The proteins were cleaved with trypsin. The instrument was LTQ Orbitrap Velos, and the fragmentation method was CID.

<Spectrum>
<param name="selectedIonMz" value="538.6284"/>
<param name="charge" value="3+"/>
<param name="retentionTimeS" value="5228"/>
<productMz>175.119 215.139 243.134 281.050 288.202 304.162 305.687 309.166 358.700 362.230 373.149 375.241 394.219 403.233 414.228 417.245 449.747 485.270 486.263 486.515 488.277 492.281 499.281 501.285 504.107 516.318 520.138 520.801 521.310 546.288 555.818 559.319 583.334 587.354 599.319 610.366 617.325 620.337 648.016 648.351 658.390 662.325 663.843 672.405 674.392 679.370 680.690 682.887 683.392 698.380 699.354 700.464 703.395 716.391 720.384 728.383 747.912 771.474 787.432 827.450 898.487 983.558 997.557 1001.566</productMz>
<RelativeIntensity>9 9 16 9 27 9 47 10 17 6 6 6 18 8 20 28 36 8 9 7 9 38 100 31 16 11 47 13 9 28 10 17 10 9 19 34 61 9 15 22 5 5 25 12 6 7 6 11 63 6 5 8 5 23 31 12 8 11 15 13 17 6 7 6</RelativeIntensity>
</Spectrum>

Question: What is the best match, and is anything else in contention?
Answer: KN[Deamidated]LEEIVAVAEEIR (90%)

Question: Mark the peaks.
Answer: 175.119 is y1, 215.139 is internal-LE-CO, 243.134 is internal-LE, 288.202 is y2, 309.166 is y5 2+, 358.700 is y6 2+, 394.219 is y7 2+, 414.228 is b7 2+, 417.245 is y3, 449.747 is b8 2+, 499.281 is b9 2+, 546.288 is y4, 599.319 is b11 2+, 617.325 is y5, 620.337 is y11-H2O 2+, 663.843 is b12 2+, 698.380 is y6-H2O, 716.391 is y6, 720.384 is b13 2+, 728.383 is b6, 787.432 is y7, 827.450 is b7, 898.487 is b8, 997.557 is b9

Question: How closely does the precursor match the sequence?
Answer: Taking 538.6297 as the calculated m/z, the error equals -2.4 ppm.

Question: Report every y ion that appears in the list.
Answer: y1, y2, y3, y4, y5, y6 and y7.

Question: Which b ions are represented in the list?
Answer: b6, b7, b8, b9, b11, b12 and b13.